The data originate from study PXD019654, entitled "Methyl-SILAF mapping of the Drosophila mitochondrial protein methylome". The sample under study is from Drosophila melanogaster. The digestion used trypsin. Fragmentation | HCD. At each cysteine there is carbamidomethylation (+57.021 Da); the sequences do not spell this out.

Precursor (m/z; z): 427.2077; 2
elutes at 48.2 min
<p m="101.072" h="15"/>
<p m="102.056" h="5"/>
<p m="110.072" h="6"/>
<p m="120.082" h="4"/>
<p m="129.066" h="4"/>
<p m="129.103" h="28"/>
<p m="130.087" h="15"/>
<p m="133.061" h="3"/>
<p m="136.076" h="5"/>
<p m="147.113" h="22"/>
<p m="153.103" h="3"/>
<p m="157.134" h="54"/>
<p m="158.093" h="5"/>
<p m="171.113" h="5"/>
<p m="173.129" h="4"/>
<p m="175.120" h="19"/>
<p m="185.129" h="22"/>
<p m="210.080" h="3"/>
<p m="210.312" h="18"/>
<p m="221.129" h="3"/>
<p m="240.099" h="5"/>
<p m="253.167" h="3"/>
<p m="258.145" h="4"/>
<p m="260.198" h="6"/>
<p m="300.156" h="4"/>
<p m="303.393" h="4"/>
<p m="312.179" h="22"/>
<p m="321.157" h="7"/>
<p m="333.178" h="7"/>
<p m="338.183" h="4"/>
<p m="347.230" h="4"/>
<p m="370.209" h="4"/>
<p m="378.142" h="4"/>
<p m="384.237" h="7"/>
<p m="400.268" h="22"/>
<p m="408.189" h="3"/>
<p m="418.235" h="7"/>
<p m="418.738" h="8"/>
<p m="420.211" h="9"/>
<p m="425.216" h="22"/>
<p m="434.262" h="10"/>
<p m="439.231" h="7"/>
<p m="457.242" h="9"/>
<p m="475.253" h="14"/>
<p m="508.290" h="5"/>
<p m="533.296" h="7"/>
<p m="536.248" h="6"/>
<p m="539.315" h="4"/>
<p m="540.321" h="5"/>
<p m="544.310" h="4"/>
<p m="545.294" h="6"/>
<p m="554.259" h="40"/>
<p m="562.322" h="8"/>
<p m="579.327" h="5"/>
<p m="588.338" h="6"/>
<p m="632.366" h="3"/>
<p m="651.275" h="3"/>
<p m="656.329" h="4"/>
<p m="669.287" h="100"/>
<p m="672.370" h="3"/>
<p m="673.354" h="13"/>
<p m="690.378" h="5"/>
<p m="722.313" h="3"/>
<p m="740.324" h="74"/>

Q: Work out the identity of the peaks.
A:
m/z 175.120: y1
m/z 338.183: y2
m/z 425.216: y3
m/z 554.259: y4
m/z 669.287: y5
m/z 740.324: y6
m/z 185.129: b2
m/z 300.156: b3
m/z 158.093: y1-NH3
m/z 321.157: y2-NH3
m/z 408.189: y3-NH3
m/z 536.248: y4-H2O
m/z 651.275: y5-H2O
m/z 722.313: y6-H2O
m/z 157.134: a2
m/z 102.056: immonium E
m/z 136.076: immonium Y

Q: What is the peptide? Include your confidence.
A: {"LADESYR": "99%"}

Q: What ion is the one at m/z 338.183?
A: mz=338.183; ion=y2; description=the last 2 residues (YR), charge 1+

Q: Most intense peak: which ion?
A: m/z 669.287 is y5: the last 5 residues (DESYR), charge 1+.

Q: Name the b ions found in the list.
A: b2 and b3.